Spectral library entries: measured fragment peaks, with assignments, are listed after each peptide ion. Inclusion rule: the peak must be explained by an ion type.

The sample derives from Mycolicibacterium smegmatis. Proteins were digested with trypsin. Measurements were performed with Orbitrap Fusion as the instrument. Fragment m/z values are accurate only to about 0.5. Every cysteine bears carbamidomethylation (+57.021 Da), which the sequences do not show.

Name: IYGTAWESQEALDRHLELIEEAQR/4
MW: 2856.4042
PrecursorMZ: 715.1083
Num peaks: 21
136.09 718 immonium Y
159.15 278 immonium W
175.08 97 y1
249.16 425 a2
277.20 97 b2
334.18 86 b3
503.29 124 y4
632.52 86 y5
666.27 89 b12-H2O++
697.54 218 y11++
745.29 119 y6
755.13 141 y12++
811.68 166 y13++
847.15 407 y14++
911.66 456 y15++
975.62 235 y16++
987.45 147 y8
1019.30 999 y17++
1083.78 606 y18++
1176.91 291 y19++
1212.27 135 y20++
How sure: confident, 99%

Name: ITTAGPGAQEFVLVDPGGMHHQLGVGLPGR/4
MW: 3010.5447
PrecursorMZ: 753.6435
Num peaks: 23
120.19 85 immonium F
157.13 87 y1-H2O
175.21 79 y1
187.14 118 a2
215.10 109 b2
298.15 72 b3-H2O
328.31 76 y7++
329.22 179 y3
369.29 78 b4-H2O
499.26 175 y5
517.32 84 y10++
585.95 140 y11++
655.47 213 y7
656.43 88 y7 isotope
756.92 999 y15++
814.41 223 y16++
863.82 102 y17++
896.49 152 y9
920.35 78 y18++
926.44 147 b10
927.47 112 b10 isotope
1033.55 165 y10
1043.72 89 y20++
How sure: confident, 99%

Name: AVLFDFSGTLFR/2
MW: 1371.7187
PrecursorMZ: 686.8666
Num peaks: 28
120.22 137 immonium F
143.09 701 a2
157.12 67 y1-H2O
171.07 699 b2
175.20 253 y1
284.26 281 b3
305.15 64 y2-NH3
322.14 51 y2
403.36 45 a4
418.33 48 y3-NH3
435.30 67 y3
536.32 70 y4
575.47 97 y5-H2O
593.43 209 y5
594.29 59 y5 isotope
680.42 416 y6
681.36 128 y6 isotope
810.54 48 y7-NH3
827.43 802 y7
828.46 156 y7 isotope
924.49 71 y8-H2O
942.51 999 y8
943.53 298 y8 isotope
1071.52 40 y9-H2O
1089.61 917 y9
1090.60 260 y9 isotope
1202.65 381 y10
1203.69 102 y10 isotope
How sure: confident, 99%

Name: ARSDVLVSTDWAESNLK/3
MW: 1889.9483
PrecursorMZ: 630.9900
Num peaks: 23
129.08 220 y1-H2O
147.02 196 y1
159.07 547 immonium W
298.07 110 b3-NH3
315.14 160 b3
430.21 337 b4
444.18 177 y4-NH3
461.23 327 y4
529.32 571 b5
530.24 147 b5 isotope
590.26 331 y5
591.37 144 y5 isotope
614.38 152 a6
642.45 999 b6 or b12-H2O++
661.30 493 y6
662.34 149 y6 isotope
741.52 538 b7
828.47 116 b8
847.56 248 y7
962.50 172 y8
963.39 106 y8 isotope
1044.50 243 b10
1045.52 187 b10 isotope
How sure: confident, 99%